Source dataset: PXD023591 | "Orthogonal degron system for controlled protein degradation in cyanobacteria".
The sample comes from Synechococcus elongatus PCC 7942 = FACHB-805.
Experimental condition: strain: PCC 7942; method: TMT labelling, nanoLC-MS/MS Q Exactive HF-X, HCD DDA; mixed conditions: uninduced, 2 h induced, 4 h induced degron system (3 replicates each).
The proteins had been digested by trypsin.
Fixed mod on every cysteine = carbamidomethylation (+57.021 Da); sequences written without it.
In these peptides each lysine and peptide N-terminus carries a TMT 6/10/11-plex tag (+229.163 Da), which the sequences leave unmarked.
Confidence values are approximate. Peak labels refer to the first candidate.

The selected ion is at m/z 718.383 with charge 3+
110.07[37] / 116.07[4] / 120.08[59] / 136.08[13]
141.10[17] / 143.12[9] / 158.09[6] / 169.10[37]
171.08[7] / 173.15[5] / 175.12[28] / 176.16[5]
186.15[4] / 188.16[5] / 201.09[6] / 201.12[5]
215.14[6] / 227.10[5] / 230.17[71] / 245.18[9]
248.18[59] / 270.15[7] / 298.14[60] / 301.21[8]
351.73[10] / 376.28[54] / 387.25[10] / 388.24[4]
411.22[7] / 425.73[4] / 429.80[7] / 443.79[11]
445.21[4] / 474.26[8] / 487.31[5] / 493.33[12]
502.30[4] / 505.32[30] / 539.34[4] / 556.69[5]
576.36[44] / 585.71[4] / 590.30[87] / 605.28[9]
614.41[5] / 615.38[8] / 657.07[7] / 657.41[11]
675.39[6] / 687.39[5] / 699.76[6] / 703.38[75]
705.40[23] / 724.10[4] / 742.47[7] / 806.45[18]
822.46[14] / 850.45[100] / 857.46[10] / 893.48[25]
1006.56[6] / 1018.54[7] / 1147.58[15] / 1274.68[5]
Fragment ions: 120.08 = immonium F, 141.10 = internal PA-CO, 169.10 = internal PA, 201.09 = internal AE, 201.12 = internal LS, 230.17 = intact tag, 298.14 = internal PAE, 301.21 = b1, 376.28 = y1, 388.24 = b2, 411.22 = internal PAEL, 445.21 = internal FPAE, 487.31 = y2-H2O, 505.32 = y2, 576.36 = y3, 590.30 = b4, 675.39 = a5, 687.39 = y4-H2O, 703.38 = b5, 705.40 = y4, 806.45 = y5, 822.46 = a6, 850.45 = b6, 893.48 = y6, 1006.56 = y7, 1018.54 = b8, 1147.58 = b9
Proposed peptide: ASSDIFPAELSTEAEK
Reliability: 0.99
Alternatives: none
Molecular formula: C89[13C]8H155N19[15N]2O33
Matched intensity: 69%
Bonds covered: 13 of 15
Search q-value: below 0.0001
Measured neutral mass: 2152.127 Da